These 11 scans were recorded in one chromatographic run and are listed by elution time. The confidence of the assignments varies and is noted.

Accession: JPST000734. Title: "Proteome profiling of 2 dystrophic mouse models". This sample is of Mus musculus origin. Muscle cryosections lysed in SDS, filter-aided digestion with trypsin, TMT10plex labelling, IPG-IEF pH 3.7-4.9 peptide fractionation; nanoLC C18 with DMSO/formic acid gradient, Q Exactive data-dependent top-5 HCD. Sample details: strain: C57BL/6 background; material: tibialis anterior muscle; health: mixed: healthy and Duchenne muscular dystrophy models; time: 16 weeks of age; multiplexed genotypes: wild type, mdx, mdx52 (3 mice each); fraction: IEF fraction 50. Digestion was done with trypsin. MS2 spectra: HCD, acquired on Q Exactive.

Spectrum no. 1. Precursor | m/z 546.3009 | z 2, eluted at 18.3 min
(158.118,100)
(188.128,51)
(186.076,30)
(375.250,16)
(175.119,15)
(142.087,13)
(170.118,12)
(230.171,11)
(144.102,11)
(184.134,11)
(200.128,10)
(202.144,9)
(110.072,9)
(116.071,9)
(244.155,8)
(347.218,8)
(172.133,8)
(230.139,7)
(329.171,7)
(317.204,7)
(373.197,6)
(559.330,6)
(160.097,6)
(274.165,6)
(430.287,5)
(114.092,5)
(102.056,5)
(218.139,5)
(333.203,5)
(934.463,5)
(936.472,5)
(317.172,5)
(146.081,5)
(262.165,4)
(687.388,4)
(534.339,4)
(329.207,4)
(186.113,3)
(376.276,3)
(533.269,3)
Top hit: no peptide assigned

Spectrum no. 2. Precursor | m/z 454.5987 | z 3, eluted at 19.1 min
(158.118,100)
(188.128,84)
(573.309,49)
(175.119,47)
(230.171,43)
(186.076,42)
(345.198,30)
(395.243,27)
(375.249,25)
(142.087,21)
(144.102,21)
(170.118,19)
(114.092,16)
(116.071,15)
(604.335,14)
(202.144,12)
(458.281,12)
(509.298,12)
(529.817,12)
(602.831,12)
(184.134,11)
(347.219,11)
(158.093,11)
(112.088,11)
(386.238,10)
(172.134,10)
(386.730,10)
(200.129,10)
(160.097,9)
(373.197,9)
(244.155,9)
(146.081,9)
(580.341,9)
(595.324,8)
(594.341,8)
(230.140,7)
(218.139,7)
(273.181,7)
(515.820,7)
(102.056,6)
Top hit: (+229.16)-DLDQK(+229.16)ER
Est. probability: 65%
Interpreted peaks: 102.056 imm E, 112.088 imm R-NH3, 158.093 y1-NH3+, 175.119 y1+, 230.171 cleaved tag, 345.198 b1+, 386.238 y4-H2O++, 386.730 y4-NH3++, 395.243 y4++, 458.281 b2+, 509.298 y6++, 529.817 b5++, 573.309 b3+, 594.341 b6++

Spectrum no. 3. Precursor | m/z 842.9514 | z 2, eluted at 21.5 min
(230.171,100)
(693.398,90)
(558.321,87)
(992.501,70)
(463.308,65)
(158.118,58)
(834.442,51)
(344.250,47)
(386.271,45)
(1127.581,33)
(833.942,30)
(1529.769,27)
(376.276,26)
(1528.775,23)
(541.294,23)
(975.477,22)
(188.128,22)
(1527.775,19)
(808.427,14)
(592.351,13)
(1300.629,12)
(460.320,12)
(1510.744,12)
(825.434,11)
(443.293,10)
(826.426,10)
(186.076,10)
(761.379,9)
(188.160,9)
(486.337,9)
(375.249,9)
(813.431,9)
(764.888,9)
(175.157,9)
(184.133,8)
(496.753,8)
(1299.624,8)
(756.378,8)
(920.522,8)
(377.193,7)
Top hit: (+229.16)-RGDGYVDTESK(+229.16)
Est. probability: 99%
Formula: C66[13C]8H119N17[15N]2O25
Interpreted peaks: 230.171 cleaved tag, 376.276 y1+, 386.271 b1+, 443.293 b2+, 463.308 y2+, 496.753 b7++, 541.294 b3-NH3+, 558.321 b3+, 592.351 y3+, 693.398 y4+, 761.379 b5-NH3+, 808.427 y5+, 833.942 precursor-H2O++, 834.442 precursor-NH3++, 975.477 b7-NH3+, 992.501 b7+, 1127.581 y8+, 1299.624 y10+, 1300.629 y10+ isotope

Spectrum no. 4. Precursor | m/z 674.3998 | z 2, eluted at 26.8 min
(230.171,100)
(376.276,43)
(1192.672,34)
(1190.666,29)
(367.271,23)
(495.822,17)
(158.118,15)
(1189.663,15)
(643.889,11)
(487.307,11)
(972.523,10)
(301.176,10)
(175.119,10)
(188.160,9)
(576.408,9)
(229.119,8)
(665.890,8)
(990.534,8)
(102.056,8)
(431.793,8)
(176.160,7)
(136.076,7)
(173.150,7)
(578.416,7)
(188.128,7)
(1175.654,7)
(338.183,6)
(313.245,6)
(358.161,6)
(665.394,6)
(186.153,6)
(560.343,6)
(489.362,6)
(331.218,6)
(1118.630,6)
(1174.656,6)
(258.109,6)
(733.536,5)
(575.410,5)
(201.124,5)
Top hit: no confident match

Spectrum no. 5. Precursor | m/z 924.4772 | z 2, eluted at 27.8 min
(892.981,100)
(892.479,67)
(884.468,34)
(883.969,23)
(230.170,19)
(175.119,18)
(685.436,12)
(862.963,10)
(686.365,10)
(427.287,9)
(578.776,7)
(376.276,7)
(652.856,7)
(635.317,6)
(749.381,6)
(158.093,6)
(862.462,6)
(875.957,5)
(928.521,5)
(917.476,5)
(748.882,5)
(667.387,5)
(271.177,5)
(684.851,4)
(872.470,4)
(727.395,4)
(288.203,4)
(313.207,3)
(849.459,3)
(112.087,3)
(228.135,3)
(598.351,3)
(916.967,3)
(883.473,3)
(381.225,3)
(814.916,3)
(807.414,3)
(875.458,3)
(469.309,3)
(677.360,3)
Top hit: (+229.16)-M(+15.99)REEENEGIVQLR
Est. probability: 90%
Formula: C73[13C]4H131N22[15N]O27S
Interpreted peaks: 112.087 imm R-NH3, 158.093 y1-NH3+, 175.119 y1+, 230.170 cleaved tag, 271.177 y2-NH3+, 288.203 y2+, 469.309 b2-CH4SO+, 598.351 b3-CH4SO+, 685.436 y6+, 727.395 b4-CH4SO+, 892.479 precursor-CH4SO++, 892.981 precursor-CH4SO++ isotope, 928.521 y8+

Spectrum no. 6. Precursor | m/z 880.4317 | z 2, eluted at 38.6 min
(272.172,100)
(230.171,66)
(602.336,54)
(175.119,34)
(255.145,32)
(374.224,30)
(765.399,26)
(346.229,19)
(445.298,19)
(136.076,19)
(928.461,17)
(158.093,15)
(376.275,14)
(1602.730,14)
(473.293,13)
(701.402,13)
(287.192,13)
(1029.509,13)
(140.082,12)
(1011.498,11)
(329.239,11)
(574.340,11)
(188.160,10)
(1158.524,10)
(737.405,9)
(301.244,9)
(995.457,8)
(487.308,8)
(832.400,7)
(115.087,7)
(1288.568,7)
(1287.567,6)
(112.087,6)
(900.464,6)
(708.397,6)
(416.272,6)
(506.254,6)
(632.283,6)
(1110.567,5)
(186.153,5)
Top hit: (+229.16)-GSVEYYTVAC(+57.02)EPR
Est. probability: 99%
Formula: C74[13C]4H119N18[15N]O25S
Interpreted peaks: 112.087 imm R-NH3, 136.076 imm Y, 158.093 y1-NH3+, 175.119 y1+, 230.171 cleaved tag, 255.145 y2-NH3+, 272.172 y2+, 287.192 b1+, 346.229 a2+, 374.224 b2+, 445.298 a3+, 473.293 b3+, 574.340 a4+, 602.336 b4+, 632.283 y5+, 737.405 a5+, 765.399 b5+, 832.400 y7+, 900.464 a6+, 928.461 b6+, 995.457 y8+, 1011.498 b7-H2O+, 1029.509 b7+, 1110.567 b8-H2O+, 1158.524 y9+, 1287.567 y10+, 1288.568 y10+ isotope

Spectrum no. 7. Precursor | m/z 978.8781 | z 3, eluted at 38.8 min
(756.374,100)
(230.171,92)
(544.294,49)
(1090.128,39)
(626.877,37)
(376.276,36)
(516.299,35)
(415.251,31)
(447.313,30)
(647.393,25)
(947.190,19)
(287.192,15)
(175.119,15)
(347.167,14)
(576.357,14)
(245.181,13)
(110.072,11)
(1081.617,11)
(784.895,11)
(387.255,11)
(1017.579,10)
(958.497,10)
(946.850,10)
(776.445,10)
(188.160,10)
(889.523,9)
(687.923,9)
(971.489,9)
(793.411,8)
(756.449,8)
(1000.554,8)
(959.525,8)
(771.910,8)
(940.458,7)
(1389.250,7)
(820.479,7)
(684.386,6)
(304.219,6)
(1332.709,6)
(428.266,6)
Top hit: (+229.16)-GQEPDPSLLEQHK(+229.16)QLEAEAK(+229.16)
Est. probability: 99%
Formula: C120[13C]12H215N30[15N]3O41
Interpreted peaks: 110.072 imm H, 230.171 cleaved tag, 287.192 b1+, 376.276 y1+, 387.255 a2+, 415.251 b2+, 447.313 y2+, 516.299 a3+, 544.294 b3+, 576.357 y3+, 647.393 y4+, 687.923 y8++, 756.374 b5+, 756.449 y9++, 820.479 y10++, 889.523 y6+, 940.458 b7+, 959.525 b13++, 1000.554 y7-NH3+, 1017.579 y7+, 1081.617 y15-NH3++, 1090.128 y15++

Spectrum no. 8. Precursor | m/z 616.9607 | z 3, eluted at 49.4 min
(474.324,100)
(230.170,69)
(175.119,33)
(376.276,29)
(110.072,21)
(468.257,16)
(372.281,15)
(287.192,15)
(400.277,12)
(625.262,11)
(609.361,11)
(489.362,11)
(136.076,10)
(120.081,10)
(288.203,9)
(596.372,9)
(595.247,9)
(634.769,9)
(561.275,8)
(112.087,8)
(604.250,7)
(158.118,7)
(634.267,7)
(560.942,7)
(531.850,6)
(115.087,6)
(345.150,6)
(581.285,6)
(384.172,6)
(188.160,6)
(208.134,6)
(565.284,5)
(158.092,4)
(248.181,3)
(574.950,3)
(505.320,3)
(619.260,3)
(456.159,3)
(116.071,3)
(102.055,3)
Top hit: unidentified

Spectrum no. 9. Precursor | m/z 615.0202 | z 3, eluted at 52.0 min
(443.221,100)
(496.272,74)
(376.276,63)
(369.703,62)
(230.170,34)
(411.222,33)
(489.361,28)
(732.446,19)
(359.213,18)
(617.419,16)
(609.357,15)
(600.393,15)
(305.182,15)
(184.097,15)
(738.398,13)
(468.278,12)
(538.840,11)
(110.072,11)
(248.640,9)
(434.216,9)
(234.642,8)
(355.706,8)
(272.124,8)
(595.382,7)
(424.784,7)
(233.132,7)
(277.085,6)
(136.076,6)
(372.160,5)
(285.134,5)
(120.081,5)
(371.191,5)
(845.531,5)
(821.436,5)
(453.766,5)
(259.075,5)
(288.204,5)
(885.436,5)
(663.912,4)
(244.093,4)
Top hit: (+229.16)-EHLEM(+15.99)LIDQLK(+229.16)
Est. probability: 99%
Formula: C76[13C]8H141N17[15N]2O24S
Interpreted peaks: 110.072 imm H, 230.170 cleaved tag, 244.093 DQ internal, 248.640 b2++, 259.075 EM(+15.99)-H2O internal, 277.085 EM(+15.99) internal, 305.182 b3++, 359.213 b1+, 369.703 b4++, 376.276 y1+, 434.216 b5-H2O++, 443.221 b5++, 468.278 a2+, 489.361 y2+, 496.272 b2+, 600.393 y3-NH3+, 609.357 b3+, 617.419 y3+, 732.446 y4+, 738.398 b4+, 821.436 b5-CH4SO+, 845.531 y5+, 885.436 b5+

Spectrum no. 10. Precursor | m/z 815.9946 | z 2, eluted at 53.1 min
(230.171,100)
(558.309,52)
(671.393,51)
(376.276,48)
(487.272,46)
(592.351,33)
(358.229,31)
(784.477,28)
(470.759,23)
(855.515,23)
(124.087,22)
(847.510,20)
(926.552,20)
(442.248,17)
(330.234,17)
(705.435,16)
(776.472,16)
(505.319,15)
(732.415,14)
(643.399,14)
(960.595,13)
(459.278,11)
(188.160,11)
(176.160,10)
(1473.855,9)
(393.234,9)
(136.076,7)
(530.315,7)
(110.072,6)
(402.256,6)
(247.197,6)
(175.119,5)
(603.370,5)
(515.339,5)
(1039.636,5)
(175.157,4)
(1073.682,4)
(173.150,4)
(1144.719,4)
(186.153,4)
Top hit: (+229.16)-QEALLAAISEK(+229.16)
Est. probability: 99%
Formula: C67[13C]8H129N15[15N]2O22
Interpreted peaks: 230.171 cleaved tag, 330.234 a1+, 358.229 b1+, 376.276 y1+, 459.278 a2+, 487.272 b2+, 505.319 y2+, 530.315 a3+, 558.309 b3+, 592.351 y3+, 643.399 a4+, 671.393 b4+, 705.435 y4+, 776.472 y5+, 784.477 b5+, 847.510 y6+, 855.515 b6+, 926.552 b7+, 960.595 y7+, 1039.636 b8+, 1073.682 y8+, 1144.719 y9+

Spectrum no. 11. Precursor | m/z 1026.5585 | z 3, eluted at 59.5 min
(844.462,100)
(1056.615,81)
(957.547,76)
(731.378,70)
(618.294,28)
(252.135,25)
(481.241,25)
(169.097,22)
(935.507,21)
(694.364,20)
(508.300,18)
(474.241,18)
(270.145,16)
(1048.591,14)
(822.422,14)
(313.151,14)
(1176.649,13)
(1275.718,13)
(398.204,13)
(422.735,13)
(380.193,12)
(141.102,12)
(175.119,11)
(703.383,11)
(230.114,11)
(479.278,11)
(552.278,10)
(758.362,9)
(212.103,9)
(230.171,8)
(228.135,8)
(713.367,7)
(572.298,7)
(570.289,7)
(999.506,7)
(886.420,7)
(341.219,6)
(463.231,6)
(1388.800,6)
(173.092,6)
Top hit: none found